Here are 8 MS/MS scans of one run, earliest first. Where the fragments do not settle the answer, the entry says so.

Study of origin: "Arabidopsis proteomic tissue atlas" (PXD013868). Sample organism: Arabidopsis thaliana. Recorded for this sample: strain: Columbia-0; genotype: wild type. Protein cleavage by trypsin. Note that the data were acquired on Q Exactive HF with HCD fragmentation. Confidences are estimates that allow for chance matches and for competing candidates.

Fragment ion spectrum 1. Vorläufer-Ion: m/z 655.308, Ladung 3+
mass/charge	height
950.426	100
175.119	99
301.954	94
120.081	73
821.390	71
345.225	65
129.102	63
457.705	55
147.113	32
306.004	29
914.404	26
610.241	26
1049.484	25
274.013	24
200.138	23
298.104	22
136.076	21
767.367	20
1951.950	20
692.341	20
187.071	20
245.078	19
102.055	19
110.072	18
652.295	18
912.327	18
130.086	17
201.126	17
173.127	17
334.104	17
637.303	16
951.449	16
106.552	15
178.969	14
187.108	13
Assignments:
- 147.113: y1
- 692.341: y6
- 821.390: y7
- 950.426: y8
- 1049.484: y9
- 767.367: b7
- 914.404: b8
- 457.705: b8++
- 129.102: y1-H2O
- 130.086: y1-NH3
- 334.104: int. GEM[Oxidation]
- 102.055: Imm-E
- 110.072: Imm-H
Best candidate: KHSEVGEM[Oxidation]VEEDESLTK selected as M+1, probability 0.90
Bonds covered: 6 of 16

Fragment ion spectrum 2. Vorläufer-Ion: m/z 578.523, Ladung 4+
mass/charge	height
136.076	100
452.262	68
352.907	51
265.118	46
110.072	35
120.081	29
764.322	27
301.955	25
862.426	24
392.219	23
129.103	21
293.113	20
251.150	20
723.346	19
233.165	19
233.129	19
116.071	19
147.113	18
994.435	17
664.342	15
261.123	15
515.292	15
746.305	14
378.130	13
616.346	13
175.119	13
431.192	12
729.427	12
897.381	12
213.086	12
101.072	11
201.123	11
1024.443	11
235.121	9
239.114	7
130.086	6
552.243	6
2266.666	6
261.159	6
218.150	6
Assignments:
- 147.113: y1
- 218.150: y2
- 452.262: y4
- 664.342: y6
- 723.346: y13++
- 261.159: b2
- 129.103: y1-H2O
- 130.086: y1-NH3
- 201.123: y2-NH3
- 233.165: a2
- 213.086: int. PD
- 235.121: int. PH
- 378.130: int. FDD
- 110.072: Imm-H
- 120.081: Imm-F
- 136.076: Imm-Y
Best candidate: LFDDVSTSPPASYHEPDPHAK selected as M+1, probability 0.90
Bonds covered: 6 of 20

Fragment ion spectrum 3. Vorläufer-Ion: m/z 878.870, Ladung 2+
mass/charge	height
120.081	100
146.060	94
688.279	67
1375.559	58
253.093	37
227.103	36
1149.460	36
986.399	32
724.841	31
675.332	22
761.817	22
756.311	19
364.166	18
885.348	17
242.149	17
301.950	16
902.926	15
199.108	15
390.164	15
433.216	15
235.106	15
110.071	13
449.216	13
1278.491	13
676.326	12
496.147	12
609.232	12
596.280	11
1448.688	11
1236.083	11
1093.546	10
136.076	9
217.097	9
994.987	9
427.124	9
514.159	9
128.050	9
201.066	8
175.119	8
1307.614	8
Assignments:
- 175.119: y1
- 433.216: y4
- 596.280: y5
- 756.311: y6
- 885.348: y7
- 986.399: y8
- 1149.460: y9
- 1278.491: y10
- 1375.559: y11
- 688.279: y11++
- 761.817: y12++
- 235.106: b2
- 217.097: b2-H2O
- 364.166: b3-H2O
- 199.108: int. PE-CO
- 227.103: int. PE
- 390.164: int. PEY
- 120.081: Imm-F
- 136.076: Imm-Y
Best candidate: FSFPEYTEC[Carbamidomethyl]YGNSR, probability 0.99
Bonds covered: 10 of 13 | Termini: one end was not made by the enzyme

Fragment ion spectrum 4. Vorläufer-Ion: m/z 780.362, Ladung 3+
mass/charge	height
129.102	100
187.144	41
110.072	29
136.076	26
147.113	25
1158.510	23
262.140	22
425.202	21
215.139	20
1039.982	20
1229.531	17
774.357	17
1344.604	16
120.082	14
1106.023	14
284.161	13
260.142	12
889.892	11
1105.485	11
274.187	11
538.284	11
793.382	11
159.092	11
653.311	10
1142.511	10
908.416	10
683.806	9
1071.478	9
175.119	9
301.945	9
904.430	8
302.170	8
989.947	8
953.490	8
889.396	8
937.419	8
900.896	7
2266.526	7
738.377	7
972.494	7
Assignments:
- 147.113: y1
- 262.140: y2
- 425.202: y3
- 538.284: y4
- 653.311: y5
- 1142.511: y9
- 1229.531: y10
- 683.806: y11++
- 889.396: y14++
- 1039.982: y17++
- 1105.485: y18++
- 260.142: b2
- 972.494: b8
- 900.896: b15++
- 129.102: y1-H2O
- 937.419: y15-NH3++
- 774.357: precursor-NH3+++
- 284.161: int. TSI-H2O
- 302.170: int. TSI
- 110.072: Imm-H
- 120.082: Imm-F
- 136.076: Imm-Y
- 889.892: y14++ iso1
Best candidate: KMTSIFTYHSTC[Carbamidomethyl]LDDIYDK selected as M+1, probability 0.99
Bonds covered: 11 of 18

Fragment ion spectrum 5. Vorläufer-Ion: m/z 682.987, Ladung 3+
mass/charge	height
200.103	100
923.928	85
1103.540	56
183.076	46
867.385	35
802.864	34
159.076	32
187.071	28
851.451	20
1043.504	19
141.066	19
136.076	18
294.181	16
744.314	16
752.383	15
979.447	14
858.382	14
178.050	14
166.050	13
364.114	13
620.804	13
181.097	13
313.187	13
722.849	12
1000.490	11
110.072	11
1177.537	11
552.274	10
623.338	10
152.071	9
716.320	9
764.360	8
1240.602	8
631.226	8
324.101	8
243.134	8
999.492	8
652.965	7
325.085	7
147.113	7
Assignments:
- 764.360: y6
- 1103.540: y9
- 552.274: y9++
- 1240.602: y10
- 620.804: y10++
- 722.849: y12++
- 802.864: y13++
- 867.385: y14++
- 923.928: y15++
- 200.103: b2
- 313.187: b3
- 858.382: y14-H2O++
- 979.447: y16-NH3++
- 183.076: b2-NH3
- 243.134: int. LE
- 110.072: Imm-H
Best candidate: AQLEC[Carbamidomethyl]GFHPEIMEEISR selected as M+1, probability 0.90
Bonds covered: 7 of 16

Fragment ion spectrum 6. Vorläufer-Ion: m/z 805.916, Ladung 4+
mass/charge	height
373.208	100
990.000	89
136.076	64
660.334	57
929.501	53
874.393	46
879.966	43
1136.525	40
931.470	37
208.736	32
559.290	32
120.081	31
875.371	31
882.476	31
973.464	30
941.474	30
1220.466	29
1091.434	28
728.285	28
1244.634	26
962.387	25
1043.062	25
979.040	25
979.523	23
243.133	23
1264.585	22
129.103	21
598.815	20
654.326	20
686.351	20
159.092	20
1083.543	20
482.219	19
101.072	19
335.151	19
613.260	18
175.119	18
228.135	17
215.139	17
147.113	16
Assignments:
- 147.113: y1
- 373.208: y3
- 559.290: y4
- 874.393: y7
- 973.464: y8
- 1136.525: y9
- 1264.585: y10
- 879.966: b16++
- 929.501: b17++
- 979.040: b18++
- 1043.062: b19++
- 129.103: y1-H2O
- 228.135: int. LN
- 101.072: Imm-Q
- 136.076: Imm-Y
- 159.092: Imm-W
Best candidate: IPVLVHN[Deamidated]GKPVC[Carbamidomethyl]ESLNVVQYVDEAWPEK, probability 0.65 / IPVLVHNGKPVC[Carbamidomethyl]ESLN[Deamidated]VVQYVDEAWPEK, probability 0.10 / anything else, probability 0.25

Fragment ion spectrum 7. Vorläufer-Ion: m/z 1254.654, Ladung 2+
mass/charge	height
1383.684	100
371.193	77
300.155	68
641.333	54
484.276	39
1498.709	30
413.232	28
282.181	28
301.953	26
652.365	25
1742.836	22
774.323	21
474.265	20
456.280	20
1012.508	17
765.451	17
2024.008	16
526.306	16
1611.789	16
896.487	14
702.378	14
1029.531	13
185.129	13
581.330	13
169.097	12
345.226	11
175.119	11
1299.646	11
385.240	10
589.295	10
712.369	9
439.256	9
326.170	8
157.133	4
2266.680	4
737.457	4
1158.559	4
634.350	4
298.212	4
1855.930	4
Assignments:
- 175.119: y1
- 345.226: y3
- 474.265: y4
- 589.295: y5
- 702.378: y6
- 1029.531: y10
- 1383.684: y13
- 1498.709: y14
- 1611.789: y15
- 1742.836: y16
- 1855.930: y17
- 2024.008: y19
- 1012.508: y19++
- 185.129: b2
- 300.155: b3
- 484.276: b5
- 581.330: b6
- 652.365: b7
- 765.451: b8
- 896.487: b9
- 634.350: b7-H2O
- 157.133: a2
- 456.280: a5
- 737.457: a8
- 169.097: int. AP
- 282.181: int. LAP
- 326.170: int. LDP
- 371.193: int. ADLA
- 526.306: int. PAIML
- 641.333: int. PAIMLD
Best candidate: IADLAPAIMLDPQEGNGVLDEGLR selected as M+1, probability 0.99
Bonds covered: 15 of 23

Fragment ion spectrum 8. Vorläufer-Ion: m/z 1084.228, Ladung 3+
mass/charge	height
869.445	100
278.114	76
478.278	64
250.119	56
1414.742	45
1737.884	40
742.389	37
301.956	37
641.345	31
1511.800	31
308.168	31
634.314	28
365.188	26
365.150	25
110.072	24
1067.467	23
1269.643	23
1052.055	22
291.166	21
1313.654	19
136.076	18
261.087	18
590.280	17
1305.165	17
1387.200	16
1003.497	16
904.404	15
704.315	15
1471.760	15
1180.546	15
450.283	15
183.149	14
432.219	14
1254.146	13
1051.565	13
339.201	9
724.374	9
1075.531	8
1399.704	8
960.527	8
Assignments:
- 291.166: y3
- 590.280: y6
- 704.315: y7
- 904.404: y9
- 1067.467: y10
- 1180.546: y11
- 1737.884: y16
- 869.445: y16++
- 1254.146: y23++
- 308.168: b3
- 365.188: b4
- 478.278: b5
- 641.345: b6
- 742.389: b7
- 1511.800: b14
- 724.374: b7-H2O
- 634.314: b12-H2O++
- 450.283: a5
- 110.072: Imm-H
- 136.076: Imm-Y
Best candidate: LGHGIYTPMDISLLPPLHLIYAENPSDSGK selected as M+2, probability 0.90
Bonds covered: 12 of 29